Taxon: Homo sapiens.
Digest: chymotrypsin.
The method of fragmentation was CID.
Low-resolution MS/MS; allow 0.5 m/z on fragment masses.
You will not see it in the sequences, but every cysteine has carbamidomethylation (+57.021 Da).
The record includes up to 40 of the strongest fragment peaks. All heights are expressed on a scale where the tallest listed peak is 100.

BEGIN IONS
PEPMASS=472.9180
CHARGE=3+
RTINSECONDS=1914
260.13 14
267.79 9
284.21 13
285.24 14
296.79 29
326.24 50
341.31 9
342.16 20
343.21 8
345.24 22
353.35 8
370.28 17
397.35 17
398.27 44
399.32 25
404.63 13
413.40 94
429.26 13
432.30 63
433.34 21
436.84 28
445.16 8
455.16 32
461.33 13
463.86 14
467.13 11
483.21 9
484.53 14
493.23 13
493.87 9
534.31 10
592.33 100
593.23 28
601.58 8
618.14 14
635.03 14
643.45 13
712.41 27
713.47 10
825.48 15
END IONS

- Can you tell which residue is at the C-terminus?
  Leucine or isoleucine, L/I.

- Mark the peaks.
  y5^2+ (296.79), a3 (341.31), y3 (345.24), y6^2+ (353.35), b8^2+ (413.40), y4 (432.30), y4 isotope (433.34), precursor-18^3+ (467.13), b9^2+ (493.23), y5 (592.33), y5 isotope (593.23), b12^2+ (643.45), b7 (712.41), b7 isotope (713.47), b8 (825.48)

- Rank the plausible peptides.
  RLVGGDNLCSGRL (99%)